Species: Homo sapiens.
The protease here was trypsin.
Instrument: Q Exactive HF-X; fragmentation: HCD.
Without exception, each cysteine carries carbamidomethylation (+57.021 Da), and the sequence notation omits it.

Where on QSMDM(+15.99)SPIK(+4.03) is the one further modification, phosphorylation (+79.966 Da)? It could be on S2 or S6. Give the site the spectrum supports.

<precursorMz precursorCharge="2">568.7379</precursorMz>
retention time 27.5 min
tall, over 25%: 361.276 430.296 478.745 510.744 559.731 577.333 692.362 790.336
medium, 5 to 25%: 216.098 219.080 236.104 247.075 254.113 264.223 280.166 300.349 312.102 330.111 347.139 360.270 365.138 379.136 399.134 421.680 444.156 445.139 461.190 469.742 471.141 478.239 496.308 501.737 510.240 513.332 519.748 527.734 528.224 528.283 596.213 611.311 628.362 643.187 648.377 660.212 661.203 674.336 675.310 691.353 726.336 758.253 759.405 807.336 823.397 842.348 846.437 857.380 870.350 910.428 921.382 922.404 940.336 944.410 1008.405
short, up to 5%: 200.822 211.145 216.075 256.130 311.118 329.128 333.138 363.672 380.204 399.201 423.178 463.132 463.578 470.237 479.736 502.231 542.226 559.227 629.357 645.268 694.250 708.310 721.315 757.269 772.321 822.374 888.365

S6 bears the modification, and the peptide is QSMDM(+15.99)S(+79.97)PIK(+4.03). Supporting ion data: y5 at 675.310, y6 at 790.336 and y7 at 921.382. Fit: S6, not S2.

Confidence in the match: high
Ion assignments: y2 at 264.223 | y3 at 361.276 | y5 at 675.310 | y6 at 790.336 | y7 at 921.382 | y7²⁺ at 461.190 | y8 at 1008.405 | b2 at 216.098 | b3 at 347.139 | y4-H3PO4 at 430.296 | y4-NH3²⁺ at 256.130 | y5-H3PO4 at 577.333 | y5-CH4SO at 611.311 | y6-H3PO4 at 692.362 | y6-CH4SO at 726.336 | y6-H2O at 772.321 | y7-H3PO4 at 823.397 | y7-CH4SO at 857.380 | y8-H3PO4 at 910.428 | y8-CH4SO at 944.410 | b3-H2O at 329.128 | b3-NH3 at 330.111 | b4-H2O at 444.156 | b4-NH3 at 445.139 | b8-H3PO4 at 888.365 | precursor-H3PO4²⁺ at 519.748 | precursor-H2O²⁺ at 559.731 | internal PI at 211.145 | internal SM at 219.080 | internal MD at 247.075